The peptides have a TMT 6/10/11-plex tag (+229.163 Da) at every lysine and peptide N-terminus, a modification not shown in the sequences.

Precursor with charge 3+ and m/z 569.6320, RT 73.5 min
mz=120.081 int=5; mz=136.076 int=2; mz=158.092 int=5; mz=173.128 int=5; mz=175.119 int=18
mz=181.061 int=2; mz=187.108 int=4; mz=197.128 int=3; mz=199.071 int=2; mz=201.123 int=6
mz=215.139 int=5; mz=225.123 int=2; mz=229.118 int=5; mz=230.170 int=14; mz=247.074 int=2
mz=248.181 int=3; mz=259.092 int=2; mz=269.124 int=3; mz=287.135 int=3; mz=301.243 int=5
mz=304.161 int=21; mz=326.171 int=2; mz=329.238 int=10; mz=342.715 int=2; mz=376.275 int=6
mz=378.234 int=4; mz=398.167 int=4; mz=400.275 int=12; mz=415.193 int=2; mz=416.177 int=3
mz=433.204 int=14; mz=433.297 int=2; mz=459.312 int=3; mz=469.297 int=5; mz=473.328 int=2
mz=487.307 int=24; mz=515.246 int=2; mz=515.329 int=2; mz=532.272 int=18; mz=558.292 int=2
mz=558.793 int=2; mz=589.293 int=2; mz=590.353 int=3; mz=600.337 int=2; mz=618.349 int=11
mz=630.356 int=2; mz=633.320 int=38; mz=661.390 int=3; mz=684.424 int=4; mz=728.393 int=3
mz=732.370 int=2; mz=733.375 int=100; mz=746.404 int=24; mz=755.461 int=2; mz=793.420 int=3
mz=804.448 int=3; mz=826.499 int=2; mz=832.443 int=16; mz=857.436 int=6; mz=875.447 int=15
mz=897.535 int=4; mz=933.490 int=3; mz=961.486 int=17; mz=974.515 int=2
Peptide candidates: {"VASMDVELTVEER": "99%"}
Share of listed intensity explained: 85% | Bond coverage: 12 of 12 | Observed mass: 1705.874 Da | Residues the ladder does not order: none
Fragment assignments: {"y1-NH3": 158.092, "int. TV-CO": 173.128, "y1": 175.119, "int. LT-H2O": 197.128, "int. TV": 201.123, "int. LT": 215.139, "int. VE": 229.118, "whole tag": 230.170, "int. MD": 247.074, "int. EE": 259.092, "y2-NH3": 287.135, "a1": 301.243, "y2": 304.161, "b1": 329.238, "b2": 400.275, "y3-H2O": 415.193, "y3-NH3": 416.177, "y3": 433.204, "a3": 459.312, "b3-H2O": 469.297, "b3": 487.307, "y4-NH3": 515.246, "y4": 532.272, "a4": 590.353, "b4-H2O": 600.337, "b4": 618.349, "y5": 633.320, "y6-H2O": 728.393, "b5": 733.375, "y6": 746.404, "a6": 804.448, "b6": 832.443, "y7-H2O": 857.436, "y7": 875.447, "a7": 933.490, "b7": 961.486, "y8": 974.515}

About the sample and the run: This one is from Drosophila melanogaster. The sample: run type: fraction series; strain: w1118; material: thorax (skeletal muscle), male; mixed conditions: age 1 week and 8 weeks; fraction: 7. The digesting enzyme was trypsin. The peptide ions were fragmented by HCD; the mass spectrometer was Orbitrap Fusion.